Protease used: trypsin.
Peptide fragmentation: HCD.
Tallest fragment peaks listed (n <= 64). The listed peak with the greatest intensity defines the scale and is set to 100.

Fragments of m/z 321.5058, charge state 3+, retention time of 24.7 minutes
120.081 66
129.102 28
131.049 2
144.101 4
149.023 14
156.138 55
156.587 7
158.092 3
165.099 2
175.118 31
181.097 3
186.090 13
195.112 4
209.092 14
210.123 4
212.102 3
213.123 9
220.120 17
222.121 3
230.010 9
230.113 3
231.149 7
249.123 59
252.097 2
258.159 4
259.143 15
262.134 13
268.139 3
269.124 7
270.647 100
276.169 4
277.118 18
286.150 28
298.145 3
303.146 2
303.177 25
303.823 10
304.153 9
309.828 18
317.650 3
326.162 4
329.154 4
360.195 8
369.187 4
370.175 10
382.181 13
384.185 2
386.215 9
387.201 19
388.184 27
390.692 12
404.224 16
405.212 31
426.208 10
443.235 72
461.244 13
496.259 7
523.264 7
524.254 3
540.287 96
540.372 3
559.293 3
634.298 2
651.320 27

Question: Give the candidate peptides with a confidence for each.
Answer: KFEPGTQR
Estimated confidence: 0.99
Alternatives: none

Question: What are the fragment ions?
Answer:
mz,ion
175.12,y1
303.18,y2
404.22,y3
461.24,y4
276.17,b2
405.21,b3
158.09,y1-NH3
286.15,y2-NH3
386.22,y3-H2O
443.24,y4-H2O
222.12,y4-H2O^2+
540.29,y5-H2O
270.65,y5-H2O^2+
258.16,b2-H2O
259.14,b2-NH3
387.20,b3-H2O
388.18,b3-NH3
212.10,internal-TQ-H2O
230.11,internal-TQ
249.12,internal-FE-CO
277.12,internal-FE
384.19,internal-PGTQ
120.08,F immonium

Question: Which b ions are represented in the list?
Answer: b2 and b3.